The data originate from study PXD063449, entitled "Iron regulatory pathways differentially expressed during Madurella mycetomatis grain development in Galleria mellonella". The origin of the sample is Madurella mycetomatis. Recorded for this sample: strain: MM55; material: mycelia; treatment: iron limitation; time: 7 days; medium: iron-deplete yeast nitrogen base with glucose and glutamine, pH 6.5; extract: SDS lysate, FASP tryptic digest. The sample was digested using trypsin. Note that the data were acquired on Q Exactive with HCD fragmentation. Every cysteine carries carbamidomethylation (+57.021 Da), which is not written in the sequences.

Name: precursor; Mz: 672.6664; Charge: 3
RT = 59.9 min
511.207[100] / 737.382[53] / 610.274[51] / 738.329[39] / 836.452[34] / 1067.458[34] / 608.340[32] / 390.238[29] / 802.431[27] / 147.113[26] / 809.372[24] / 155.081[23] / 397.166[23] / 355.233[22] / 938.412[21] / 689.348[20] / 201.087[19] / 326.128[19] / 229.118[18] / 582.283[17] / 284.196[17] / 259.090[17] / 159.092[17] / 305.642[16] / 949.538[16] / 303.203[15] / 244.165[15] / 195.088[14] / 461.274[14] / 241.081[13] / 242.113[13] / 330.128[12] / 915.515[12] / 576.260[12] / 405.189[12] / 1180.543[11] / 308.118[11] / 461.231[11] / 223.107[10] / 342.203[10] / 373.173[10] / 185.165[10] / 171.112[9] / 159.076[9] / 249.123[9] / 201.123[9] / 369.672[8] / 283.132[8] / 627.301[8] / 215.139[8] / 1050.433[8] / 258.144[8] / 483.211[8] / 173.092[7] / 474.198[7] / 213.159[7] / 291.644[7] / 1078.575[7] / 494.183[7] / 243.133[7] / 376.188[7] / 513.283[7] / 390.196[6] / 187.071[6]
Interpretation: HGMANVQAEELVEFASGVK, probability 99%
Modified residues: none; Cleavages seen: 16 of 18; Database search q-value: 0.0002; Source protein: ATP synthase subunit alpha (MMYC01_208904, A0A175VRU2); Position in protein: 84-102; Species: Madurella mycetomatis; Observed mass: 2014.977 Da; Residues whose order the peaks leave open: H1-G2, G17-V18
Identified fragments:
511.207[100] [b5] / 737.382[53] [y7] / 610.274[51] [b6] / 738.329[39] [b7] / 836.452[34] [y8] / 1067.458[34] [b10] / 608.340[32] [y6] / 390.238[29] [y4] / 802.431[27] [?] / 147.113[26] [y1] / 809.372[24] [b8] / 155.081[23] [?] / 397.166[23] [b4] / 355.233[22] [?] / 938.412[21] [b9] / 689.348[20] [?] / 201.087[19] [int(AE)] / 326.128[19] [b3] / 229.118[18] [int(VE)] / 582.283[17] [a6] / 284.196[17] [?] / 259.090[17] [int(EE)] / 159.092[17] [?] / 305.642[16] [b6++] / 949.538[16] [y9] / 303.203[15] [y3] / 244.165[15] [?] / 195.088[14] [b2] / 461.274[14] [y5] / 241.081[13] [int(EE-H2O)] / 242.113[13] [?] / 330.128[12] [int(AEE)] / 915.515[12] [?] / 576.260[12] [?] / 405.189[12] [b8++] / 1180.543[11] [b11] / 308.118[11] [b3-H2O] / 461.231[11] [?] / 223.107[10] [?] / 342.203[10] [int(ELV)] / 373.173[10] [?] / 185.165[10] [int(LV-CO)] / 171.112[9] [?] / 159.076[9] [int(AS)] / 249.123[9] [?] / 201.123[9] [int(VE-CO)] / 369.672[8] [b7++] / 283.132[8] [?] / 627.301[8] [?] / 215.139[8] [int(EL-CO)] / 1050.433[8] [b10-NH3] / 258.144[8] [?] / 483.211[8] [a5] / 173.092[7] [int(AE-CO)] / 474.198[7] [?] / 213.159[7] [int(LV)] / 291.644[7] [?] / 1078.575[7] [y10] / 494.183[7] [b5-NH3] / 243.133[7] [int(EL)] / 376.188[7] [int(VEF)] / 513.283[7] [?] / 390.196[6] [?] / 187.071[6] [?]